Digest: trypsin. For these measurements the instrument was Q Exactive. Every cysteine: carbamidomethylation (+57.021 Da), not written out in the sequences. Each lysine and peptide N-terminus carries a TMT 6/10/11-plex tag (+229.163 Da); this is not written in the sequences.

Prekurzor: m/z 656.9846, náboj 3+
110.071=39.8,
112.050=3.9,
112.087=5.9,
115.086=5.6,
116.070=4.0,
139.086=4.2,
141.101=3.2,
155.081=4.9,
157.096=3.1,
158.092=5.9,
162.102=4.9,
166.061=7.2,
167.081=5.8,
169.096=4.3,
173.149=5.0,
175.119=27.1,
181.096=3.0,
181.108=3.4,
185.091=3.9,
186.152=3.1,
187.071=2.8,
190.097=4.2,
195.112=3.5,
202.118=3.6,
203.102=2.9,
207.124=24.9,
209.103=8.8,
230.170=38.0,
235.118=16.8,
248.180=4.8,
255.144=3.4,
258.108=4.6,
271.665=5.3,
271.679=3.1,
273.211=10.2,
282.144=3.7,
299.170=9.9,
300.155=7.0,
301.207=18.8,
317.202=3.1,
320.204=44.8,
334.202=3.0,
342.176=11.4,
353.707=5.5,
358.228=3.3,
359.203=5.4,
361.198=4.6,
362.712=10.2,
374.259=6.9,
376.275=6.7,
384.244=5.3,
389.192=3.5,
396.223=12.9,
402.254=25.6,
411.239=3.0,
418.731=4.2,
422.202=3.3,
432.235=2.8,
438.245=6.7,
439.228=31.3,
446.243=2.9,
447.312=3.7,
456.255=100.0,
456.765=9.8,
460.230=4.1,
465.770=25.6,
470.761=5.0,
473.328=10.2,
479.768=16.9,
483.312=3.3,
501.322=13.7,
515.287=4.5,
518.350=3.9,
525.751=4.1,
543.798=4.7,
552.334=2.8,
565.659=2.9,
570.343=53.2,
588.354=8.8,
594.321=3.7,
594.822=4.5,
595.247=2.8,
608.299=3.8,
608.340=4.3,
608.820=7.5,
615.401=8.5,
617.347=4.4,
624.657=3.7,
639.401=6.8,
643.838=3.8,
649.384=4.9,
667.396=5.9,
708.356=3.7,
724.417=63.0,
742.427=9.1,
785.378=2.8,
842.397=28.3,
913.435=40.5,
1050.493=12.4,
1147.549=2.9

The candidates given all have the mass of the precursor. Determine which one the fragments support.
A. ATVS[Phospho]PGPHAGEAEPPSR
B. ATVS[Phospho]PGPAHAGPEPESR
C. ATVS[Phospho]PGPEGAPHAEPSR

The peptide is ATVS[Phospho]PGPHAGEAEPPSR (A).

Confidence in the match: 0.99
Fragment assignments:
110.071	H immonium
112.087	R-NH3 immonium
155.081	internal PG
157.096	internal PS-CO
158.092	y1-NH3
167.081	internal PS-H2O
175.119	y1
181.108	internal HA-CO
185.091	internal PS
187.071	internal GE
195.112	internal PP
207.124	internal PH-CO
209.103	internal HA
230.170	tag ion
235.118	internal PH
258.108	internal AGE
273.211	a1
282.144	internal PPS
301.207	b1
342.176	y3-NH3
359.203	y3
374.259	a2
384.244	b2-H2O
389.192	internal PGPH
402.254	b2
438.245	y4-H2O
439.228	y4-NH3
456.255	y4
460.230	internal PGPHA
473.328	a3
479.768	b8-H3PO4 2+
483.312	b3-H2O
501.322	b3
515.287	b9-H3PO4 2+
525.751	y10 2+
543.798	b10-H3PO4 2+
570.343	b4-H3PO4
643.838	b12-H3PO4 2+
667.396	b5-H3PO4
708.356	b13-H3PO4 2+
724.417	b6-H3PO4
785.378	y7
842.397	y8
913.435	y9
1050.493	y10
1147.549	y11